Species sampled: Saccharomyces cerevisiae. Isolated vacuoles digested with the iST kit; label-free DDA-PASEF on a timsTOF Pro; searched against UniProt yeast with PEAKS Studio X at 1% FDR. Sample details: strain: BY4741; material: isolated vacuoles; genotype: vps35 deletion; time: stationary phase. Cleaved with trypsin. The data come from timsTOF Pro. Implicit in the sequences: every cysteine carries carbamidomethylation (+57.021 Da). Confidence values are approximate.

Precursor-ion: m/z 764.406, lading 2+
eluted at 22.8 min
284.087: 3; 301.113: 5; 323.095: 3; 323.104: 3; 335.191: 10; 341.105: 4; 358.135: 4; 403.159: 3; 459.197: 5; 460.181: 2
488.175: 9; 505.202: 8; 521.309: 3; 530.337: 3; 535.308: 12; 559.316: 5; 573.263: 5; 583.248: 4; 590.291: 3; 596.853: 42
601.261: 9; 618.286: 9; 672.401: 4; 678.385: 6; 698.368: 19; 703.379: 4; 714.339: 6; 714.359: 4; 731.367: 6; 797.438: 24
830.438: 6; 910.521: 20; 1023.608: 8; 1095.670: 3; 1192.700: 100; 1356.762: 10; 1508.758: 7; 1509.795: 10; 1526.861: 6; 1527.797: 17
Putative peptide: NGEGFLLVYSITSK
Match probability: 99%
Elemental formula: C70H110N16O22 | Explained intensity: 45% | Bonds covered: 8 of 13 | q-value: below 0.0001 | Species: Saccharomyces cerevisiae | Order not shown by the fragments: N1-E3, S10-I11, T12-K14
Fragment matches:
| m/z | ion |
|---|---|
| 335.19 | y3 |
| 535.31 | y5 |
| 698.37 | y6 |
| 797.44 | y7 |
| 910.52 | y8 |
| 1023.61 | y9 |
| 301.11 | b3 |
| 358.14 | b4 |
| 505.20 | b5 |
| 618.29 | b6 |
| 731.37 | b7 |
| 830.44 | b8 |
| 284.09 | b3-NH3 |
| 341.11 | b4-NH3 |
| 488.18 | b5-NH3 |
| 601.26 | b6-NH3 |
| 714.34 | b7-NH3 |
| 590.29 | a6 |
| 703.38 | a7 |
| 1527.80 | precursor |